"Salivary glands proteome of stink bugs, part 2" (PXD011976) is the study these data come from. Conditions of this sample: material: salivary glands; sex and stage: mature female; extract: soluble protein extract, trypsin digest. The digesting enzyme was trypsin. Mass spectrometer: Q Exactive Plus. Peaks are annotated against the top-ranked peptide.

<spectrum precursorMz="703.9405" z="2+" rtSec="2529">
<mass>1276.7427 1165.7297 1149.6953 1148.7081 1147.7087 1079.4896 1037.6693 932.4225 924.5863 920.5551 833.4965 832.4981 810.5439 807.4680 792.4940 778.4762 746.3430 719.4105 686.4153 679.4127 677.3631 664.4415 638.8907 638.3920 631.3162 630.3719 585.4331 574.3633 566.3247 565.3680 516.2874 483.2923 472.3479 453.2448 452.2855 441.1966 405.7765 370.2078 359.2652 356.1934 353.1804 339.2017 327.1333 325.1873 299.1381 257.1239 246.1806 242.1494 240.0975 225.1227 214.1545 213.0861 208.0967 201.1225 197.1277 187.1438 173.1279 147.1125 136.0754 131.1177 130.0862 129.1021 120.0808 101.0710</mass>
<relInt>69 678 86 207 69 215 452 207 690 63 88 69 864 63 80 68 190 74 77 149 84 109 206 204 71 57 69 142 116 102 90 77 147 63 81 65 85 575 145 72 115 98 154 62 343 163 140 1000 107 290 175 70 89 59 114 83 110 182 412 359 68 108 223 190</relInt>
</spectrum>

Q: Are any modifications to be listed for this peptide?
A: The answer is no.

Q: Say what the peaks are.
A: 147.1125 = y1 +K, 246.1806 = y2 +V, 359.2652 = y3 +L, 472.3479 = y4 +L, 585.4331 = y5 +L, 810.5439 = y7 +PQ, 405.7765 = y7 2+, 924.5863 = y8 +N, 1037.6693 = y9 +I, 1165.7297 = y10 +Q, 242.1494 = b2 +IQ, 370.2078 = b3 +Q, 483.2923 = b4 +I, 129.1021 = y1-H2O, 130.0862 = y1-NH3, 1148.7081 = y10-NH3, 225.1227 = b2-NH3, 353.1804 = b3-NH3, 677.3631 = b6-NH3, 214.1545 = a2, 257.1239 = internal QQ, 325.1873 = internal INP, 339.2017 = internal PQL, 356.1934 = internal QIN, 452.2855 = internal PQLL, 453.2448 = internal QINP, 565.3680 = internal PQLLL, 664.4415 = internal PQLLLV, 101.0710 = imm Q

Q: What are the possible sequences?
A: IQQINPQLLLVK
Confidence: very high

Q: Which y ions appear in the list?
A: y1, y2, y3, y4, y5, y7, y8, y9 and y10.

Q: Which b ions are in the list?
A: b2, b3 and b4.

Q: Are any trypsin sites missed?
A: No missed sites.

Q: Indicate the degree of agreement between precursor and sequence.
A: The computed m/z is 703.9401; the error is therefore +0.5 ppm.